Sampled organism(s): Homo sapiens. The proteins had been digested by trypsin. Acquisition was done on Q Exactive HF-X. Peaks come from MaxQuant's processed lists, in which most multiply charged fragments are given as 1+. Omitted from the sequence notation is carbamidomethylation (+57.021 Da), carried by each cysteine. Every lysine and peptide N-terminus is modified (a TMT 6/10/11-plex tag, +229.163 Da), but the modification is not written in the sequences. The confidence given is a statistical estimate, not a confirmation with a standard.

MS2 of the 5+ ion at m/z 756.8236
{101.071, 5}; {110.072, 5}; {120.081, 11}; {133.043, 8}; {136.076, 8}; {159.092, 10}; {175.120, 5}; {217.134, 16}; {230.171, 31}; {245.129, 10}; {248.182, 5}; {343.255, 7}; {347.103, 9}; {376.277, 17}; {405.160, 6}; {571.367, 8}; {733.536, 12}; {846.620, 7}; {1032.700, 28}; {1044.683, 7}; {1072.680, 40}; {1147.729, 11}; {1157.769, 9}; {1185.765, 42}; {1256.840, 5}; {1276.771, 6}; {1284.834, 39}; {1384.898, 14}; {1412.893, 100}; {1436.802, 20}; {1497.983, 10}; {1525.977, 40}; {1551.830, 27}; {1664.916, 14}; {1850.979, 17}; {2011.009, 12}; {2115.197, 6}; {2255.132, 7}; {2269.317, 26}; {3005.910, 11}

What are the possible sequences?
ILDSGKIVQIPFCGEIDCEDWIKK, 0.99

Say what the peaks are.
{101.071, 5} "imm. Q"; {110.072, 5} "?"; {120.081, 11} "imm. F"; {133.043, 8} "imm. C(cam)"; {136.076, 8} "?"; {159.092, 10} "imm. W"; {175.120, 5} "?"; {217.134, 16} "int(PF-CO)"; {230.171, 31} "intact tag"; {245.129, 10} "int(PF)"; {248.182, 5} "?"; {343.255, 7} "b1"; {347.103, 9} "int(CGE)"; {376.277, 17} "y1"; {405.160, 6} "int(PFC)"; {571.367, 8} "b3"; {733.536, 12} "y2"; {846.620, 7} "y3"; {1032.700, 28} "y4"; {1044.683, 7} "a6"; {1072.680, 40} "b6"; {1147.729, 11} "y5"; {1157.769, 9} "a7"; {1185.765, 42} "b7"; {1256.840, 5} "a8"; {1276.771, 6} "y6"; {1284.834, 39} "b8"; {1384.898, 14} "a9"; {1412.893, 100} "b9"; {1436.802, 20} "y7"; {1497.983, 10} "a10"; {1525.977, 40} "b10"; {1551.830, 27} "y8"; {1664.916, 14} "y9"; {1850.979, 17} "y11"; {2011.009, 12} "y12"; {2115.197, 6} "?"; {2255.132, 7} "y14"; {2269.317, 26} "?"; {3005.910, 11} "?"

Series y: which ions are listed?
y1, y2, y3, y4, y5, y6, y7, y8, y9, y11, y12 and y14.

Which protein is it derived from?
Bifunctional glutamate/proline--tRNA ligase (EPRS1, P07814), residues 1436 to 1459.